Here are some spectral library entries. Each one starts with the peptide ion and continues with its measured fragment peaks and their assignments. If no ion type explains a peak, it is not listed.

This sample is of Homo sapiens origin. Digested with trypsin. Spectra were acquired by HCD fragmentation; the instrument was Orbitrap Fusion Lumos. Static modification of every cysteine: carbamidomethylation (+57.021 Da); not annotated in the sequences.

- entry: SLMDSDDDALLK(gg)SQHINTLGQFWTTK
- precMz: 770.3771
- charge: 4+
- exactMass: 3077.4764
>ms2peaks
173.13, 1.00 "a2"
201.12, 0.32 "b2"
247.08, 0.10 "internal MD"
349.21, 0.05 "y3"
682.36, 0.07 "y5"
830.93, 0.08 "y14 2+"
867.44, 0.28 "y7"
916.45, 0.07 "y23 3+"
943.49, 0.06 "y15-NH3 2+"
952.01, 0.30 "y15 2+"
952.50, 0.49 "y15 2+ M+1"
960.14, 0.11 "y24 3+"
980.52, 0.06 "y8"
1000.03, 0.08 "y16-NH3 2+"
1008.55, 0.30 "y16 2+"
1065.08, 0.11 "y17 2+"
1065.59, 0.23 "y17 2+ M+1"
1081.58, 0.08 "y9"
1100.60, 0.09 "y18 2+"
1195.62, 0.19 "y10"
1273.14, 0.07 "y21 2+"
1308.71, 0.09 "y11"
1316.67, 0.06 "y22 2+"
1374.18, 0.08 "y23 2+"
Probability correct: 0.99

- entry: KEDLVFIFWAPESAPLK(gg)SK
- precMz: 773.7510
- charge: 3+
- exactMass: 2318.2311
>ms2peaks
159.09, 0.34 "W immonium"
199.11, 0.08 "internal PE-CO"
227.10, 0.14 "internal PE"
234.14, 0.03 "y2"
296.12, 0.04 "internal PES-H2O"
314.13, 0.05 "internal PES"
334.15, 0.04 "internal FW"
343.71, 0.03 "y5 2+"
385.17, 0.05 "internal APES"
453.28, 0.07 "internal PLK(gg)"
476.28, 0.07 "y3"
526.79, 0.06 "y9-H2O 2+"
535.79, 0.46 "y9 2+"
571.32, 0.03 "y10 2+"
585.32, 0.07 "b5"
686.42, 0.49 "y5"
732.39, 0.14 "b6"
757.46, 0.09 "y6"
844.49, 0.34 "y7"
845.48, 0.42 "b7"
955.52, 0.03 "y8-H2O"
973.53, 0.15 "y8"
992.54, 0.45 "b8"
1052.57, 0.05 "y9-H2O"
1070.58, 1.00 "y9"
1141.62, 0.17 "y10"
1178.62, 0.09 "b9"
1249.66, 0.25 "b10"
1327.70, 0.05 "y11"
Probability correct: 0.99